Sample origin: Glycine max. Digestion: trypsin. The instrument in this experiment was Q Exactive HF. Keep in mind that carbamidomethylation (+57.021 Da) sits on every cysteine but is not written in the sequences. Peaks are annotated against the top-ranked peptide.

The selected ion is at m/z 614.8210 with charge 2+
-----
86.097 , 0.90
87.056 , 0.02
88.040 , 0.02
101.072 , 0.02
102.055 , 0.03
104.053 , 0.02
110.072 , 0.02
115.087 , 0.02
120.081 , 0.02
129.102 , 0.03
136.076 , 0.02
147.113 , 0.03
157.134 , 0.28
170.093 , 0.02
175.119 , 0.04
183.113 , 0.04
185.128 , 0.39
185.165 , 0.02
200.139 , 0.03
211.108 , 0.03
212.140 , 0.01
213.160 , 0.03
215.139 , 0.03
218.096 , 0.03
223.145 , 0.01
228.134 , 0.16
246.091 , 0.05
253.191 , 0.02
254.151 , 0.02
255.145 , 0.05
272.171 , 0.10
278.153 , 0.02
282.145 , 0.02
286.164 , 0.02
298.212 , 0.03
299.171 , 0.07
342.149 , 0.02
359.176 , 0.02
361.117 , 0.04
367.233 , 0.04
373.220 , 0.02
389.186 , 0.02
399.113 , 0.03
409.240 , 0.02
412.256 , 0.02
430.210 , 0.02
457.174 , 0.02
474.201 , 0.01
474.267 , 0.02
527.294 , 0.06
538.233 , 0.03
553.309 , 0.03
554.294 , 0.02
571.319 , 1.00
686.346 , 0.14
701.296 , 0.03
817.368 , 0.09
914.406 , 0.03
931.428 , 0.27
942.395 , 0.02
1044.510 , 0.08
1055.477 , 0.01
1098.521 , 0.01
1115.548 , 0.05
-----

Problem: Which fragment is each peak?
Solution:
175.119: y1 +R
272.171: y2 +P
373.220: y3 +T
474.267: y4 +T
571.319: y5 +P
286.164: y5^2
686.346: y6 +D
931.428: y8 +NM
1044.510: y9 +I
1115.548: y10 +A
185.128: b2 +IA
298.212: b3 +I
412.256: b4 +N
255.145: y2-NH3
553.309: y5-H2O
554.294: y5-NH3
914.406: y8-NH3
1098.521: y10-NH3
157.134: a2
200.139: IN-CO internal
218.096: NM-CO internal
228.134: IN internal
246.091: NM internal
299.171: AIN internal
359.176: INM internal
361.117: NMD internal
430.210: AINM internal
474.201: INMD internal
86.097: L/I immonium
87.056: N immonium
88.040: D immonium
104.053: M immonium

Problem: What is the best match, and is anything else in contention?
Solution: IAINMDPTTPR, confident

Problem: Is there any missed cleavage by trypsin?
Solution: No, none.

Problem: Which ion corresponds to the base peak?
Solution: Peak m/z 571.319 -> y5: the last 5 residues (PTTPR), charge 1+.

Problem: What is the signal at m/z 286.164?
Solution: That's y5^2 at m/z 286.164, in other words the last 5 residues (PTTPR), charge 2+.